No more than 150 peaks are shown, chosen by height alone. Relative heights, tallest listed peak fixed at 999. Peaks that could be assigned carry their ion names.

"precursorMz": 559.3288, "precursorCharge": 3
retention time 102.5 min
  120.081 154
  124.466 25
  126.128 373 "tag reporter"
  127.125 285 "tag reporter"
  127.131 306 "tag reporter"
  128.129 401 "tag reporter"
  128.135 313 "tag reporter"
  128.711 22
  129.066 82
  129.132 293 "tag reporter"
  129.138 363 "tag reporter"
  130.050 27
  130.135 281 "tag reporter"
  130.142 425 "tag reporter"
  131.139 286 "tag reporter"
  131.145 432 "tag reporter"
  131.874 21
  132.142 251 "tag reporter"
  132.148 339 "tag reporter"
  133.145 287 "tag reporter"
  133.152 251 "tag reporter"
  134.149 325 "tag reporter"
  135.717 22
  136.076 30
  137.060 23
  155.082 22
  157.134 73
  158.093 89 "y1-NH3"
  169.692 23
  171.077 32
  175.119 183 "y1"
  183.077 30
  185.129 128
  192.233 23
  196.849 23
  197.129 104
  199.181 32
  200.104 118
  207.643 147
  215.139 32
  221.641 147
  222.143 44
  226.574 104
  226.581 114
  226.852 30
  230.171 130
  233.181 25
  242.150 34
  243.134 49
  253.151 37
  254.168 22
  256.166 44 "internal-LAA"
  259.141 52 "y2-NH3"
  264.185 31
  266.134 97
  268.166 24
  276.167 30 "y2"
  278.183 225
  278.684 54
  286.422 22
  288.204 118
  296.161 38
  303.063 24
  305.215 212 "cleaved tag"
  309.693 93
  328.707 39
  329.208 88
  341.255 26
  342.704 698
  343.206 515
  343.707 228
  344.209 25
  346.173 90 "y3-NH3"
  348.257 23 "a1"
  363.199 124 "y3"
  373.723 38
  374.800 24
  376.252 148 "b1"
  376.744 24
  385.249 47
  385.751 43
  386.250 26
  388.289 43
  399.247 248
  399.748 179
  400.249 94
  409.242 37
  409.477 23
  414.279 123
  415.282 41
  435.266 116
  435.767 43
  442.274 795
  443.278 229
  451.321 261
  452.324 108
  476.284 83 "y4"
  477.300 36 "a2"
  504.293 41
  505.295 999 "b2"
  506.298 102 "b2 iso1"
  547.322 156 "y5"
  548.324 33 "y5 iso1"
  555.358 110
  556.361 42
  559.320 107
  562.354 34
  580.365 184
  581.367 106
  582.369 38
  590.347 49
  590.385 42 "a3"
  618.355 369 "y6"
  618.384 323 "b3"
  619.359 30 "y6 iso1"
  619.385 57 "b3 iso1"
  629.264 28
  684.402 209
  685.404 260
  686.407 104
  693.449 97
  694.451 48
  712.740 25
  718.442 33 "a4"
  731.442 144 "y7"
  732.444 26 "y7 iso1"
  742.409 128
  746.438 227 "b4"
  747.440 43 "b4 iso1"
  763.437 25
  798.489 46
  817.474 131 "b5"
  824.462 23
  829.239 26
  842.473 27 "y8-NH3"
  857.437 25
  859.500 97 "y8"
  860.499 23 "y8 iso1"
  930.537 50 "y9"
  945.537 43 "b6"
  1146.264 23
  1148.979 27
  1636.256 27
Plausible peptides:
#1 (+304.21)-AELQAQLAALSTR 99%
Modifications: a TMTpro tag on the N-terminus
Chemical formula: C66[13C]7H127N19[15N]2O23
Share of listed intensity explained: 52%
From protein: Golgin A3 (Golga3, D3ZLD5)
Organism: Rattus norvegicus
Residues whose order the peaks leave open: none

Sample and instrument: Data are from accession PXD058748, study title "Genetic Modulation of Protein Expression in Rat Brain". The sample is from Rattus norvegicus. Conditions of this sample: material: whole brain. Digestion protease: trypsin. The mass spectrometer used was Orbitrap Fusion, with HCD as the fragmentation method.